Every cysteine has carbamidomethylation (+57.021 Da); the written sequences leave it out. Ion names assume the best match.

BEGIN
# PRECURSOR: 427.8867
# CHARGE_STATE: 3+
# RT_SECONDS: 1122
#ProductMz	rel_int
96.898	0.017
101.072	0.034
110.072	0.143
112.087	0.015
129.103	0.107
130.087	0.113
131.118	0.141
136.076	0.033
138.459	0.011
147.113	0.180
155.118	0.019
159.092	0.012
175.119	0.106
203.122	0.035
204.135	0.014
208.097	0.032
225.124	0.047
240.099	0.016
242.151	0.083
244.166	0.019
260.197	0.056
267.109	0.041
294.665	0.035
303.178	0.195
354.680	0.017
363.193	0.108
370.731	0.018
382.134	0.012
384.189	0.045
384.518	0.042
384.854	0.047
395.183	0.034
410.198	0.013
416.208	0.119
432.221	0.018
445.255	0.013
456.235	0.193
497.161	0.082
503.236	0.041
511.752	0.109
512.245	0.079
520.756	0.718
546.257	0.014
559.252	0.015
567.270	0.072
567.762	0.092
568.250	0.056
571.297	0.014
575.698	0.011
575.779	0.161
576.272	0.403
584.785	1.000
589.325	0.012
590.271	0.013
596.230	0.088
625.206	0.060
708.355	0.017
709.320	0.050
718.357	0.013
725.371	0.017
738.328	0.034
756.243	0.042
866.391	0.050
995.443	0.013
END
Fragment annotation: 175.119 -> y1 +R, 303.178 -> y2 +Q, 432.221 -> y3 +E, 294.665 -> y4++ +R, 363.193 -> y5++ +H, 456.235 -> y6++ +W, 520.756 -> y7++ +E, 584.785 -> y8++ +Q, 242.151 -> b2 +IQ, 571.297 -> y4-NH3, 708.355 -> y5-NH3, 354.680 -> y5-NH3++, 511.752 -> y7-H2O++, 512.245 -> y7-NH3++, 575.779 -> y8-H2O++, 576.272 -> y8-NH3++, 225.124 -> b2-NH3, 101.072 -> Imm-Q, 110.072 -> Imm-H, 112.087 -> Imm-R-NH3, 159.092 -> Imm-W
Peptide call: IQEWHREQR
Match confidence: 0.99
Monoisotopic mass: 1280.6374 Da | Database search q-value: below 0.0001 | Measured neutral mass: 1280.638 Da | Order not shown by the fragments: none

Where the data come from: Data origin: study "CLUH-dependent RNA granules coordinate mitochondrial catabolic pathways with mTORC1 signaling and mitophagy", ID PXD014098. Organism of origin: Mus musculus. The sample: material: primary hepatocytes; genotype: liver-specific Cluh knockout. Protein cleavage by trypsin. Spectra were acquired by HCD fragmentation; the instrument was Q Exactive.